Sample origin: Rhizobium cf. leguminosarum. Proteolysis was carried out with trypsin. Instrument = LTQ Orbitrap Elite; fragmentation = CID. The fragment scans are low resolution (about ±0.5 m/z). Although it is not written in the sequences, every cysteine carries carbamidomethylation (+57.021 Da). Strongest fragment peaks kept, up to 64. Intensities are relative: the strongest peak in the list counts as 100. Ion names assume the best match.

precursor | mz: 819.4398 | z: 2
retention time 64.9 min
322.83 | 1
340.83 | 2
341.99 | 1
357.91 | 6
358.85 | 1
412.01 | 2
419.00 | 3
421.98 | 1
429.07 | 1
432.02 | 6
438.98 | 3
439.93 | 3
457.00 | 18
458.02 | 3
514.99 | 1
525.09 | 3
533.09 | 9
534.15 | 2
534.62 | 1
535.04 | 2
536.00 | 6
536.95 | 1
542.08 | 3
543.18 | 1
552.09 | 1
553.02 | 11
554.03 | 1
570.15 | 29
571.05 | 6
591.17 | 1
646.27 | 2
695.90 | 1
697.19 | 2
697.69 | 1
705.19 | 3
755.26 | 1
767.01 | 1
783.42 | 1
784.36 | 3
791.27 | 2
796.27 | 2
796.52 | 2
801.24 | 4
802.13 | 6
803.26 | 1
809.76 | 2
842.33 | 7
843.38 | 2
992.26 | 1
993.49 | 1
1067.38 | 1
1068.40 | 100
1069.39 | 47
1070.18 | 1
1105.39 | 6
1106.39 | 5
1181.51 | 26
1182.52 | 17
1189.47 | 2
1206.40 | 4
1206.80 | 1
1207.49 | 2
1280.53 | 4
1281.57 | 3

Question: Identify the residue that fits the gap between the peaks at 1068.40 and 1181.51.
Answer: That is a gap of 113.11, so it matches leucine or isoleucine (L/I) (residue mass 113.08).

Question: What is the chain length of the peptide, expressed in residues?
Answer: It contains 15 residues.

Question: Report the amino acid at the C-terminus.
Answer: Residue: lysine (K).

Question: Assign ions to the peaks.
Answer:
b3	357.91
b3 iso1	358.85
y4	432.02
b4-H2O	438.98
b4	457.00
b4 iso1	458.02
y5	533.09
y5 iso1	534.15
a5	542.08
b5-NH3	553.02
b5-NH3 iso1	554.03
b5	570.15
b5 iso1	571.05
y6	646.27
b7	796.27
y8	842.33
y8 iso1	843.38
y10	1068.40
y10 iso1	1069.39
b10	1105.39
b10 iso1	1106.39
y11	1181.51
y11 iso1	1182.52
b11	1206.40
y12	1280.53
y12 iso1	1281.57

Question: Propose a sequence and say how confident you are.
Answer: DNQVLPEPVITPTSK
Match probability: 0.99
Other candidates: none

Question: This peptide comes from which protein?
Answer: Phosphoribosylaminoimidazole-succinocarboxamide synthase (purC, A0A7Y2R178, Rhizobium laguerreae), residues 132 to 146.

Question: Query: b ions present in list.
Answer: b3, b4, b5, b7, b10 and b11.

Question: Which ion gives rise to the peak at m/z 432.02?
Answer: The m/z 432.02 peak is y4, meaning the last 4 residues (PTSK), charge 1+.

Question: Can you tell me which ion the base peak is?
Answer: It is y10 at m/z 1068.40: the last 10 residues (PEPVITPTSK), charge 1+.